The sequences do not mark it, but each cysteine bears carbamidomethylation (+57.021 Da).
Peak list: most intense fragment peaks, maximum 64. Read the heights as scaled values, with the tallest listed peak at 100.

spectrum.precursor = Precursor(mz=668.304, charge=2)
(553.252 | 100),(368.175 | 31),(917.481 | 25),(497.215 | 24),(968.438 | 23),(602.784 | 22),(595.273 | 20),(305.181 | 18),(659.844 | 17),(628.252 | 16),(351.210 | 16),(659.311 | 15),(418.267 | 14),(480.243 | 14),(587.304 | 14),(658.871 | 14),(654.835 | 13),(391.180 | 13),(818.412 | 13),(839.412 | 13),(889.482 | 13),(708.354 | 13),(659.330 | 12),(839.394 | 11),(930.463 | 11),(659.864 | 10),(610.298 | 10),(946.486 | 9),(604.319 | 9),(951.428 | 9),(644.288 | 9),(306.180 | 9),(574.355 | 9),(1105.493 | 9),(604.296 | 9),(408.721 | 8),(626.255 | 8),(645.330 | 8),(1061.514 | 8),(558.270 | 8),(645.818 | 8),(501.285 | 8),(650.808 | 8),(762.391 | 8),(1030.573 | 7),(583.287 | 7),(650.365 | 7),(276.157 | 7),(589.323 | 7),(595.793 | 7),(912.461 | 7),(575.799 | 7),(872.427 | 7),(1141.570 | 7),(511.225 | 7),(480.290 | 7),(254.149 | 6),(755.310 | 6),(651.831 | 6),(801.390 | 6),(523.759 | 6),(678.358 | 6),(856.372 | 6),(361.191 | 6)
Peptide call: MVHEMIDEFGK
ID confidence: 99%
Modified residues: none; Matched intensity: 36%; Bond coverage: 7 of 10; Precursor neutral mass: 1334.593 Da; Order taken from the database: E8-K11
Peaks accounted for: 480.243 y4, 595.273 y5, 708.354 y6, 839.394 y7, 968.438 y8, 1105.493 y9, 553.252 y9 2+, 602.784 y10 2+, 368.175 b3, 497.215 b4, 628.252 b5, 856.372 b7
Probably mixed in: LRNEFTGVLTGK/2 at m/z 667.87, with 305.181 y3, 418.267 y4, 574.355 y6, 818.412 b7, 917.481 b8

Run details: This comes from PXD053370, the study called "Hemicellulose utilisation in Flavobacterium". The specimen is from Flavobacterium sp. F52. Sample conditions: strain: DSM2064 (UW101); material: whole cells; medium: minimal A medium with xyloglucan. Peptides were generated by digestion with trypsin. Instrument used: Orbitrap Fusion.